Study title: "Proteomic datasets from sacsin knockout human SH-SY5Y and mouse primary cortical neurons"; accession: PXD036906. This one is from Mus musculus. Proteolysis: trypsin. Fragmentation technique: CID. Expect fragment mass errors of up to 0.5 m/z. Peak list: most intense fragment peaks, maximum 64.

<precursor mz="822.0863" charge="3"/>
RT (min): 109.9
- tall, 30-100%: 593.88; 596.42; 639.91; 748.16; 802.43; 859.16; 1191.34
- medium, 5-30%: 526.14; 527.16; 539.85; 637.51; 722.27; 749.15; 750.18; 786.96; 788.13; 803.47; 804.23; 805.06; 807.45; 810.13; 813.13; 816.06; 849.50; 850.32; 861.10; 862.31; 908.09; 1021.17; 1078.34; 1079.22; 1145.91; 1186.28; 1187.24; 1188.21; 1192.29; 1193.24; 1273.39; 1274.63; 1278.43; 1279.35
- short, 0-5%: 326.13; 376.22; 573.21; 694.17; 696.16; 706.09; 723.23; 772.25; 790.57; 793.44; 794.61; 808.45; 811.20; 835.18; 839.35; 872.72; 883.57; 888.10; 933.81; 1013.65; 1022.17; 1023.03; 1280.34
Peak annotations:
m/z 326.13: y5++
m/z 748.16: y6
m/z 861.10: y7
m/z 1186.28: y10
m/z 593.88: y10++
m/z 1273.39: y11
m/z 637.51: y11++
m/z 722.27: y13++
m/z 706.09: b4
m/z 908.09: b6
m/z 1021.17: b7
m/z 1078.34: b8
m/z 1191.34: b9
m/z 1278.43: b10
m/z 639.91: b10++
m/z 802.43: b13++
m/z 859.16: b14++
m/z 804.23: b5-NH3
m/z 749.15: y6 13C
m/z 1022.17: b7 13C
m/z 1079.22: b8 13C
m/z 1192.29: b9 13C
m/z 1279.35: b10 13C
Match: [TMT6plex]-N[Deamidated]DVFDSLGISPDLLPDDFVR
Confidence in the match: 85%
Explained intensity: 65% | Bond coverage: 9 of 19 | Source protein: SUMO-activating enzyme subunit 1 (Sae1, Q9R1T2) | Residues the ladder does not order: N1-F4, D5-S6, P11-L13, D16-R20